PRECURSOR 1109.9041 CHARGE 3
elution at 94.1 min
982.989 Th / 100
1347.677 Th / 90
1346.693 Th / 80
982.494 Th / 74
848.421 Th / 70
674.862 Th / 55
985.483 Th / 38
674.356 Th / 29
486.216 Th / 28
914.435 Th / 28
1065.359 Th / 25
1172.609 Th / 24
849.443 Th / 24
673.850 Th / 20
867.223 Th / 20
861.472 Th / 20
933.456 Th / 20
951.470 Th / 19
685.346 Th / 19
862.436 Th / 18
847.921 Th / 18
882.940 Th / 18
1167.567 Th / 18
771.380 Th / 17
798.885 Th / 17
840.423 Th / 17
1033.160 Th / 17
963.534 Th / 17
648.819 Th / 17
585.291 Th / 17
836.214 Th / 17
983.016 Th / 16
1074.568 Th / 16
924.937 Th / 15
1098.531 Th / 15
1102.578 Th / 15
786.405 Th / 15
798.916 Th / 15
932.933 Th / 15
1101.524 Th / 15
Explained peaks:
y14 2+: 673.850
y14 2+ 13C: 674.356
y9: 861.472
b8: 914.435
b9: 985.483
y12-H2O: 1102.578
y14: 1346.693
Proposed sequence: C[Propionamide]GQQLAIEAPVDADLVSTVPESATPAALAYAGK
P(correct): 60%

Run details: The biological source of the sample is Homo sapiens. Conditions of this sample: material: cerebral cortex; clinical group: chronic traumatic encephalopathy; extract: sarkosyl-insoluble fraction. The digest was prepared with trypsin. Data were collected on timsTOF Pro.